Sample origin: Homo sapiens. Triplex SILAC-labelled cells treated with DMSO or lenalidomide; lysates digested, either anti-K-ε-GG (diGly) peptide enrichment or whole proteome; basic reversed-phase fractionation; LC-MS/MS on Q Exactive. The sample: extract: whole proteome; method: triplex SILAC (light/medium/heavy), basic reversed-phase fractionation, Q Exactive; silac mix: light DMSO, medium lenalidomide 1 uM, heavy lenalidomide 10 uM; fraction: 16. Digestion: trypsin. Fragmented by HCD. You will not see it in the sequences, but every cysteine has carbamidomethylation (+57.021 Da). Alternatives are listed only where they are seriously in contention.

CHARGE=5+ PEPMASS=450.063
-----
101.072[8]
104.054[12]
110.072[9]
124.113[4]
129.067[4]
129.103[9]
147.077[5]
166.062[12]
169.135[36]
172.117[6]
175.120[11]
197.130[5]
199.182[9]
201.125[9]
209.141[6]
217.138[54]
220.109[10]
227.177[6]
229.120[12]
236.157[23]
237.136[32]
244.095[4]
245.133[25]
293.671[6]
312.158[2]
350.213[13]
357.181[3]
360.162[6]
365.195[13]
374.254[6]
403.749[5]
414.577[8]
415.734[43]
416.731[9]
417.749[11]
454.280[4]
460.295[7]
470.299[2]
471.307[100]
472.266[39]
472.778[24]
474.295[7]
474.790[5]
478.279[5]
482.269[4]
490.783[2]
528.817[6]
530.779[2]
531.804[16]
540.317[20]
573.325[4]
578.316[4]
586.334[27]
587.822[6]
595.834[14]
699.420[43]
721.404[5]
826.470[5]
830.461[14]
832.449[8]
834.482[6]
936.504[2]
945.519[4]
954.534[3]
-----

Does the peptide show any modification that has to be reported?
Modifications to report: none.

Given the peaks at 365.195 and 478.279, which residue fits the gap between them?
The separation is 113.084, consistent with leucine or isoleucine (L/I) at residue mass 113.084.

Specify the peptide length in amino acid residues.
Residues: 19.

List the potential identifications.
* VHQLKDLLDQILMLDPAKR | 99%

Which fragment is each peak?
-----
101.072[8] [Imm-Q]
104.054[12] [Imm-M]
110.072[9] [Imm-H]
124.113[4] [?]
129.067[4] [?]
129.103[9] [?]
147.077[5] [?]
166.062[12] [?]
169.135[36] [?]
172.117[6] [?]
175.120[11] [y1]
197.130[5] [?]
199.182[9] [LL-CO internal]
201.125[9] [DL-CO internal]
209.141[6] [a2]
217.138[54] [LM-CO internal]
220.109[10] [?]
227.177[6] [LL internal]
229.120[12] [DL internal]
236.157[23] [y4²⁺]
237.136[32] [b2]
244.095[4] [DQ internal]
245.133[25] [LM internal]
293.671[6] [y5²⁺]
312.158[2] [?]
350.213[13] [y6²⁺]
357.181[3] [LDQ internal]
360.162[6] [MLD internal]
365.195[13] [b3]
374.254[6] [y3]
403.749[5] [?]
414.577[8] [?]
415.734[43] [y7²⁺]
416.731[9] [?]
417.749[11] [b7²⁺]
454.280[4] [y4-NH3]
460.295[7] [?]
470.299[2] [LKDL internal]
471.307[100] [y4]
472.266[39] [?]
472.778[24] [?]
474.295[7] [b8²⁺]
474.790[5] [?]
478.279[5] [b4]
482.269[4] [?]
490.783[2] [?]
528.817[6] [y9²⁺]
530.779[2] [?]
531.804[16] [b9²⁺]
540.317[20] [?]
573.325[4] [?]
578.316[4] [?]
586.334[27] [y5]
587.822[6] [?]
595.834[14] [b10²⁺]
699.420[43] [y6]
721.404[5] [b6]
826.470[5] [?]
830.461[14] [y7]
832.449[8] [?]
834.482[6] [b7]
936.504[2] [?]
945.519[4] [?]
954.534[3] [?]
-----

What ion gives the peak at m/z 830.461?
The peak at m/z 830.461 belongs to y7, i.e. the last 7 residues (MLDPAKR), charge 1+.

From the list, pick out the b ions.
b2, b3, b4, b6, b7, b8, b9 and b10.

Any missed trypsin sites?
2, C-terminal to K5 and K18.